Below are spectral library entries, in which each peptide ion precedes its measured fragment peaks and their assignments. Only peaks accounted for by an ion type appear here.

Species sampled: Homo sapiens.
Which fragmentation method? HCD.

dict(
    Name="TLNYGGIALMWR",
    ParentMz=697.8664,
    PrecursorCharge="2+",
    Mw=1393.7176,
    msms=[
    (136.076,21,"imm(Y)"),
    (143.118,3,"internal GI-CO"),
    (157.134,3,"internal IA-CO"),
    (159.092,12,"imm(W)"),
    (171.113,6,"internal GI"),
    (175.119,23,"y1"),
    (185.128,3,"internal IA"),
    (187.144,100,"a2"),
    (200.140,3,"internal LN-CO"),
    (215.139,35,"b2"),
    (228.134,10,"internal LN"),
    (250.119,31,"internal NY-CO"),
    (278.113,13,"internal NY"),
    (301.186,3,"a3"),
    (329.180,21,"b3"),
    (344.172,3,"y2-NH3"),
    (361.197,4,"y2"),
    (492.241,15,"b4"),
    (605.322,10,"y4"),
    (676.360,30,"y5"),
    (689.364,3,"precursor-NH3 2+"),
    (789.447,5,"y6"),
    (846.462,20,"y7"),
    (903.486,72,"b9"),
    (1066.556,36,"y9"),
    (1163.562,9,"y10-NH3"),
    (1180.595,44,"y10")
]
)
Certainty: 0.99

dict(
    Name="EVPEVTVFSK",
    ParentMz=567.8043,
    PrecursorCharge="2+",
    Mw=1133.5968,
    msms=[
    (120.081,5,"imm(F)"),
    (129.102,17,"y1-H2O"),
    (130.086,7,"y1-NH3"),
    (147.113,8,"y1"),
    (199.108,48,"internal PE-CO"),
    (201.124,67,"a2"),
    (216.134,4,"y2-H2O"),
    (227.103,64,"internal PE"),
    (229.117,4,"b2"),
    (234.145,17,"y2"),
    (326.170,18,"b3"),
    (363.204,5,"y3-H2O"),
    (381.214,27,"y3"),
    (427.219,5,"internal PEVT"),
    (444.741,6,"y8-H2O 2+"),
    (453.750,100,"y8 2+"),
    (480.278,9,"y4"),
    (581.328,24,"y5"),
    (680.398,66,"y6"),
    (809.440,35,"y7"),
    (906.494,19,"y8")
]
)
Certainty: 0.99

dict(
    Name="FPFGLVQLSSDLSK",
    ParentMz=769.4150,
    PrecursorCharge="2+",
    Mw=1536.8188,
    msms=[
    (120.081,100,"imm(F)"),
    (129.102,26,"y1-H2O"),
    (130.086,5,"y1-NH3"),
    (147.113,23,"y1"),
    (216.134,5,"y2-H2O"),
    (217.134,60,"a2"),
    (234.145,35,"y2"),
    (245.129,53,"b2"),
    (302.149,21,"internal PFG"),
    (318.180,5,"internal FGL"),
    (347.229,18,"y3"),
    (392.198,15,"b3"),
    (415.231,30,"internal PFGL"),
    (449.220,15,"b4"),
    (514.302,15,"internal PFGLV"),
    (534.310,22,"a5"),
    (549.287,11,"y5"),
    (562.297,14,"b5"),
    (633.377,6,"a6"),
    (636.318,34,"y6"),
    (642.358,5,"internal PFGLVQ"),
    (661.366,14,"b6"),
    (695.882,52,"y13 2+"),
    (749.400,29,"y7"),
    (760.405,11,"precursor-H2O 2+"),
    (789.435,5,"b7"),
    (859.449,10,"y8-H2O"),
    (860.442,21,"y8-NH3"),
    (877.464,46,"y8"),
    (976.533,58,"y9"),
    (989.545,24,"b9"),
    (1089.612,11,"y10"),
    (1146.635,52,"y11"),
    (1191.592,11,"b11"),
    (1293.703,53,"y12")
]
)
Certainty: 0.99

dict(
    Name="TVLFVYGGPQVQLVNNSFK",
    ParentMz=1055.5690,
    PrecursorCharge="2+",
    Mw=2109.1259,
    msms=[
    (147.113,3,"y1"),
    (173.128,23,"a2"),
    (201.124,61,"b2"),
    (219.149,5,"internal FV-CO"),
    (226.120,3,"internal PQ"),
    (228.134,5,"internal QV"),
    (233.164,7,"internal LF-CO"),
    (247.143,13,"internal FV"),
    (261.159,28,"internal LF"),
    (283.142,3,"internal GPQ"),
    (294.180,5,"y2"),
    (296.198,4,"b3-H2O"),
    (314.207,64,"b3"),
    (360.228,22,"internal VLF"),
    (381.214,5,"y3"),
    (433.282,17,"a4"),
    (443.266,26,"b4-H2O"),
    (453.243,4,"internal PQVQ"),
    (461.276,52,"b4"),
    (495.252,7,"y4"),
    (532.349,4,"a5"),
    (542.333,16,"b5-H2O"),
    (560.344,11,"b5"),
    (609.297,43,"y5"),
    (705.398,6,"b6-H2O"),
    (708.369,23,"y6"),
    (762.424,4,"b7-H2O"),
    (819.437,4,"b8-H2O"),
    (821.453,27,"y7"),
    (825.430,5,"y15 2+"),
    (932.485,11,"y8-NH3"),
    (949.512,39,"y8"),
    (1256.665,5,"y11-NH3"),
    (1273.685,41,"y11"),
    (1330.716,41,"y12"),
    (1370.698,6,"y13-NH3"),
    (1387.736,84,"y13"),
    (1533.783,15,"y14-NH3"),
    (1550.796,100,"y14"),
    (1649.870,34,"y15")
]
)
Certainty: 0.99